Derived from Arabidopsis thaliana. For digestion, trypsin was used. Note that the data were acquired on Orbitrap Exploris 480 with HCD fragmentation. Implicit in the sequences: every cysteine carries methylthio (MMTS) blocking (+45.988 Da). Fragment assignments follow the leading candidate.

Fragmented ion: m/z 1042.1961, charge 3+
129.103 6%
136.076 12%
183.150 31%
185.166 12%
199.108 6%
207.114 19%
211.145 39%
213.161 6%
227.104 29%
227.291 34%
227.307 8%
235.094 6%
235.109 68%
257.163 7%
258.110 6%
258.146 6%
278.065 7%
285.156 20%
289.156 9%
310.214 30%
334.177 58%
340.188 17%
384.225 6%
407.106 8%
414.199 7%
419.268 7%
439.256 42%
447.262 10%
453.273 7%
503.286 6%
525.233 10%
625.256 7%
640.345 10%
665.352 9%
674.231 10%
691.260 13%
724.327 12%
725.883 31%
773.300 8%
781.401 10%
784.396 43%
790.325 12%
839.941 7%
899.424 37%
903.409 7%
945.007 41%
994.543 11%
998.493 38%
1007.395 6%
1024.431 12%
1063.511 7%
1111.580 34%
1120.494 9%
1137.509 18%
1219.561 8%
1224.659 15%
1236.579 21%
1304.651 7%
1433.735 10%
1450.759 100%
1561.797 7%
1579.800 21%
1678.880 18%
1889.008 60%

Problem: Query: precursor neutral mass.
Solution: 3123.566 Da, the result of (m/z minus 1.00728) times 3.

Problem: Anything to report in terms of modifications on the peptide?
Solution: No.

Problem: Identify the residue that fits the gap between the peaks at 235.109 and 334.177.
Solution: The distance between the peaks is 99.068, which fits the residue mass of valine (V), 99.068.

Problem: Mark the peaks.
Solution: 129.103 [y1-H2O], 136.076 [immonium Y], 183.150 [internal-PI-CO], 185.166 [internal-VI-CO], 199.108 [internal-EP-CO], 207.114 [a2], 211.145 [internal-PI], 213.161 [internal-VI], 227.104 [internal-EP], 235.109 [b2], 257.163 [y2-H2O], 258.110 [internal-QE], 258.146 [y2-NH3], 278.065 [internal-CQ], 285.156 [internal-NGL], 310.214 [internal-LVP], 334.177 [b3], 340.188 [internal-PEI], 384.225 [internal-NGLV], 407.106 [internal-CQE], 414.199 [internal-ENGL], 419.268 [a4], 439.256 [internal-PIVE], 447.262 [b4], 453.273 [internal-PEIL], 503.286 [y4], 640.345 [y5], 665.352 [internal-PIVEPE], 725.883 [y13^2], 781.401 [y14-H2O^2], 784.396 [y7], 839.941 [y15^2], 899.424 [y8], 945.007 [y17^2], 994.543 [y18^2], 998.493 [y9], 1007.395 [b9-NH3], 1024.431 [b9], 1111.580 [y10], 1120.494 [b10-NH3], 1137.509 [b10], 1219.561 [b11-NH3], 1224.659 [y11], 1236.579 [b11], 1433.735 [y13-NH3], 1450.759 [y13], 1561.797 [y14-H2O], 1579.800 [y14], 1678.880 [y15], 1889.008 [y17]

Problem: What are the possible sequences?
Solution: YAVICQENGLVPIVEPEILVDGSHDIQK (very strong, 99%)

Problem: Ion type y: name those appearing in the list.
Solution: y4, y5, y7, y8, y9, y10, y11, y13, y14, y15, y17 and y18.

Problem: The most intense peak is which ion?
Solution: The peak at m/z 1450.759 is y13: the last 13 residues (PEILVDGSHDIQK), charge 1+.

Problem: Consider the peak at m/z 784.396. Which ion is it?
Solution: The peak at m/z 784.396 is the ion y7, which here means the last 7 residues (GSHDIQK), charge 1+.